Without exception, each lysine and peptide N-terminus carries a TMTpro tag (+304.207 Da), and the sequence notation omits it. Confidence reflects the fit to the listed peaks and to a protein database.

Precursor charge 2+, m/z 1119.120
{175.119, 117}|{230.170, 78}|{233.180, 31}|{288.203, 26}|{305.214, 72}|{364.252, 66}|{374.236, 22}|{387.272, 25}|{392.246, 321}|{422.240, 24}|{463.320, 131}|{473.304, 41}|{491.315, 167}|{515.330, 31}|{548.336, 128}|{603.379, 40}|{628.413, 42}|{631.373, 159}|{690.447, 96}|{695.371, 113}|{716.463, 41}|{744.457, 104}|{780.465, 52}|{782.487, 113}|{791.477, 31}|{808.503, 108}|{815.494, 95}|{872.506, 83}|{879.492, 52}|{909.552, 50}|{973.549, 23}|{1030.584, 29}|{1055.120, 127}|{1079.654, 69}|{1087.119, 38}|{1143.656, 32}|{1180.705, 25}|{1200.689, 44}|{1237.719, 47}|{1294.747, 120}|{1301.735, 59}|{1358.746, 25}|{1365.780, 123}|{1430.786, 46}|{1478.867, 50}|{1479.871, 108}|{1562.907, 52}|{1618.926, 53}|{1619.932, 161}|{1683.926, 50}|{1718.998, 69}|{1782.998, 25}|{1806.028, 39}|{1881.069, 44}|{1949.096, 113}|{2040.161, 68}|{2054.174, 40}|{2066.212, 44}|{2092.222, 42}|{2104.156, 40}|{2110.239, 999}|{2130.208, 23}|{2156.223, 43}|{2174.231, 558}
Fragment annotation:
175.119: y_1 +R
288.203: y_2 +I
387.272: y_3 +V
515.330: y_4 +Q
628.413: y_5 +L
872.506: y_7 +PM[Oxidation]
973.549: y_8 +T
1143.656: y_10 +GI
1301.735: y_12 +GT
1358.746: y_13 +G
392.246: b_1 +S
491.315: b_2 +V
548.336: b_3 +G
695.371: b_4 +M[Oxidation]
879.492: b_6 +IA
808.503: y_7-CH4SO
909.552: y_8-CH4SO
1079.654: y_10-CH4SO
1180.705: y_11-CH4SO
1237.719: y_12-CH4SO
1294.747: y_13-CH4SO
1365.780: y_14-CH4SO
1478.867: y_15-CH4SO
473.304: b_2-H2O
631.373: b_4-CH4SO
744.457: b_5-CH4SO
815.494: b_6-CH4SO
1030.584: b_9-CH4SO
1200.689: b_11-CH4SO
364.252: a_1
463.320: a_2
1087.119: parent-CH4SO++
305.214: whole tag
Peptide candidates:
- SVGM[Oxidation]IAGGTGITPM[Oxidation]LQVIR [99%]
Intensity explained: 44%; Bonds covered: 14 of 18; Source protein: NADH-cytochrome b5 reductase 3 (Cyb5r3, Q9DCN2); Residues: 174-192; Species: Mus musculus; Residues whose order the peaks leave open: I5-A6, G8-T9, G10-I11, P13-M14

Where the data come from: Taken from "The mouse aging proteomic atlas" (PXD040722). Organism(s): Mus musculus. Recorded for this sample: strain: C57BL/6J; genotype: wild type; mixed in run: ages 6, 15, 24 and 30 months. Proteolysis was carried out with trypsin. Tandem mass spectra were obtained on Orbitrap Fusion Lumos.